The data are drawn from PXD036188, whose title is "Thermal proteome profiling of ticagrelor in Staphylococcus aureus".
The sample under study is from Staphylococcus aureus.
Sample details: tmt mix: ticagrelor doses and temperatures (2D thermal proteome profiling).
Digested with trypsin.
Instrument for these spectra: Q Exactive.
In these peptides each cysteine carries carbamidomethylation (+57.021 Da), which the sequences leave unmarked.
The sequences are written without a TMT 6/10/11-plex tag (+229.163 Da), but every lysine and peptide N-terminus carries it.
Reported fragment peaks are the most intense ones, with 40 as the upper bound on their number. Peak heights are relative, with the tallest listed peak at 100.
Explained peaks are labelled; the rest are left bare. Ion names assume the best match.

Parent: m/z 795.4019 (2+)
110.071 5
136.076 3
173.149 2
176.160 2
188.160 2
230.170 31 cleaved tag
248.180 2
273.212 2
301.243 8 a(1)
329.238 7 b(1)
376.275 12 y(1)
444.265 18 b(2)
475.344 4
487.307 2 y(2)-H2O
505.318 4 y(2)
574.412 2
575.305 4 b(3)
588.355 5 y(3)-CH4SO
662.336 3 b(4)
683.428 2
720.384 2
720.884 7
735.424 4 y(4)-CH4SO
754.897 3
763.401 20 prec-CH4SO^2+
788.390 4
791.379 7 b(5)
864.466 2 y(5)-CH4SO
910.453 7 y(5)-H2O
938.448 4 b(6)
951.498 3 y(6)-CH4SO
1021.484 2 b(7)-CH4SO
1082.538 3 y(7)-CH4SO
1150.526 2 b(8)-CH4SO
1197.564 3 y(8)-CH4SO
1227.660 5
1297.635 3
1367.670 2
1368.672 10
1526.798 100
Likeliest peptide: VDMSEFM(+15.99)EK 0.99
PTMs: oxidation on M7 | Formula: C63[13C]8H114N12[15N]2O22S2 | Calculated mass: 1588.7883 Da | Protein: ATP-dependent Clp protease ATP-binding subunit ClpC (clpC, Q99W78) | Species: Staphylococcus aureus | Stretches of unproven order: none